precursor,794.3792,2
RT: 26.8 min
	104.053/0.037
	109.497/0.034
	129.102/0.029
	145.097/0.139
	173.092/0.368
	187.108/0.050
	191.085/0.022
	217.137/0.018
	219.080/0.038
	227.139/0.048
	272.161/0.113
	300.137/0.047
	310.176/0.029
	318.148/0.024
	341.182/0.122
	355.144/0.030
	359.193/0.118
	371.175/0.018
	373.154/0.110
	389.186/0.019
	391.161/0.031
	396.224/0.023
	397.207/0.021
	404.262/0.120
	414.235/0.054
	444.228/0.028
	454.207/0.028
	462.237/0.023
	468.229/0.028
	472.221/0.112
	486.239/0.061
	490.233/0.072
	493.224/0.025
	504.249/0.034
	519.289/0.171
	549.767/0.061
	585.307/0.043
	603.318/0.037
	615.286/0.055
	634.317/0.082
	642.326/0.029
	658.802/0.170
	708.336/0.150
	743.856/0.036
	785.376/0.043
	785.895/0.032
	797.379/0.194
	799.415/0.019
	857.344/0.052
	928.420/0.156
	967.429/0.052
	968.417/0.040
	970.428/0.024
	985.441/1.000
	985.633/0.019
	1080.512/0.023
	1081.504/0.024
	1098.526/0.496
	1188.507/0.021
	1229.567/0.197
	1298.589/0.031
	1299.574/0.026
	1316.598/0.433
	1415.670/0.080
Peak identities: 104.05: Imm-M, 129.10: y1-H2O, 145.10: a2, 173.09: b2, 187.11: int VS, 191.09: int SM-CO, 219.08: int SM, 272.16: b3, 300.14: int VSM-H2O, 318.15: int VSM, 341.18: b4-H2O, 359.19: b4, 389.19: int AVSM, 404.26: y3, 462.24: a5, 472.22: b5-H2O, 490.23: b5, 493.22: y8++, 519.29: y4, 549.77: y9++, 585.31: b6-H2O, 603.32: b6, 615.29: y10++, 634.32: y5, 642.33: b7-H2O, 658.80: y11++, 708.34: y12++, 743.86: y13++, 785.38: precursor-H2O++, 797.38: y6, 928.42: y7, 967.43: y8-H2O, 968.42: y8-NH3, 985.44: y8, 1080.51: y9-H2O, 1081.50: y9-NH3, 1098.53: y9, 1229.57: y10, 1298.59: y11-H2O, 1299.57: y11-NH3, 1316.60: y11, 1415.67: y12
Possible sequences:
  TAVSMLGMYDDRTK [very high]
Mods: none
Molecular formula: C66H110N18O23S2
Error: +0.4 ppm
Intensity explained: 87%
Protein: Citrate synthase (Amuc_1572, B2ULK6)
Stretches of unproven order: R12-K14

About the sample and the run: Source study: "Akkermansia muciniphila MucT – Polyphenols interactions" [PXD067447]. Sample species: Akkermansia muciniphila ATCC BAA-835. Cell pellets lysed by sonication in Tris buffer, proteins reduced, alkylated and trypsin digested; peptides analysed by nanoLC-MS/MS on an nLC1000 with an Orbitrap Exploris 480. Experimental condition: strain: MucT (ATCC BAA-835); material: cells; medium: basal medium; treatment: vehicle control; time: 12 h. Protease for the digest: trypsin. The mass spectrometer used was Orbitrap Exploris 480, with HCD as the fragmentation method.